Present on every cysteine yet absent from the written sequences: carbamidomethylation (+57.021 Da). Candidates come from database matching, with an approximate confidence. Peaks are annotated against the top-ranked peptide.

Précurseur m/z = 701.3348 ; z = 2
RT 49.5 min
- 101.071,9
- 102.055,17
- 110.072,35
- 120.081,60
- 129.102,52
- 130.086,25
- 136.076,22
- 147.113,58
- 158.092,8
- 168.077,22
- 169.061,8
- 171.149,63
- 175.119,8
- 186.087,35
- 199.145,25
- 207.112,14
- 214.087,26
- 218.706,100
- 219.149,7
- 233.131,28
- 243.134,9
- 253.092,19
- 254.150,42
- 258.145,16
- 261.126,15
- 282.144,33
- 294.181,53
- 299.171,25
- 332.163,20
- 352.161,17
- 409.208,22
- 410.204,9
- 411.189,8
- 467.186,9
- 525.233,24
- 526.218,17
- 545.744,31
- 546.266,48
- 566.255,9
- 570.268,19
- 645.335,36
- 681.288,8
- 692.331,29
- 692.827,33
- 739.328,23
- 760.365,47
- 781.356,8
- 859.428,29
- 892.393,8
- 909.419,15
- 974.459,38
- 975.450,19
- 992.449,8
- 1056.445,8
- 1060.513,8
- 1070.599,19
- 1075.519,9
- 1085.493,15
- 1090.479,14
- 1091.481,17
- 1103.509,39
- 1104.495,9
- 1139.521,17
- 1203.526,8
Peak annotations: 101.071 [a1] | 102.055 [imm(E)] | 110.072 [imm(H)] | 120.081 [imm(F)] | 129.102 [y1-18] | 130.086 [y1-17] | 147.113 [y1] | 158.092 [a2] | 168.077 [b2-18] | 169.061 [b2-17] | 186.087 [b2] | 243.134 [internal IE] | 253.092 [internal HD] | 282.144 [b3-17] | 294.181 [y2] | 299.171 [b3] | 352.161 [internal DVH] | 409.208 [y3] | 410.204 [b4-18] | 411.189 [b4-17] | 467.186 [internal DVHD] | 525.233 [b5-18] | 526.218 [b5-17] | 545.744 [b10-18(2+)] | 546.266 [y4] | 645.335 [y5] | 692.331 [precursor-18(2+)] | 692.827 [precursor-17(2+)] | 739.328 [b7-18] | 760.365 [y6] | 859.428 [y7] | 974.459 [y8] | 975.450 [b9-18] | 1085.493 [y9-18] | 1090.479 [b10-18] | 1091.481 [b10-18 M+1] | 1103.509 [y9]
Suggested sequence: QGIEDVDVHDFK, 99%
PTMs: none; Elemental formula: C61H92N16O22; Calculated monoisotopic mass: 1400.6572 Da; Precursor mass error: -1.5 ppm; Matched intensity: 65%; Bond coverage: 10 of 11; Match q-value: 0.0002; Protein match: Bleomycin hydrolase (Dmel\CG1440, X2JEJ0); Residues: 433-444; Protein's organism: Drosophila melanogaster; Measured neutral mass: 1400.655 Da; Residues whose order the peaks leave open: Q1-G2

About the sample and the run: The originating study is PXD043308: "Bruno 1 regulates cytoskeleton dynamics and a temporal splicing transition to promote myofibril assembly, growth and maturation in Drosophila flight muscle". The sample derives from Drosophila melanogaster. The study examines how the CELF family RNA-binding protein Bruno 1 (Bru1) controls myofibril assembly, growth and maturation and a developmental splicing transition in Drosophila indirect flight muscle. Whole-proteome label-free mass spectrometry compared control (w1118) and bru1 mutant (bru1M2) flight muscle at 72 h after puparium formation and in 1-day adults, with 4 biological replicates per genotype, alongside mRNA-Seq. Recorded for this sample: material: flight muscle. Enzymatic digestion was performed using trypsin. Data were collected with HCD fragmentation on Q Exactive HF.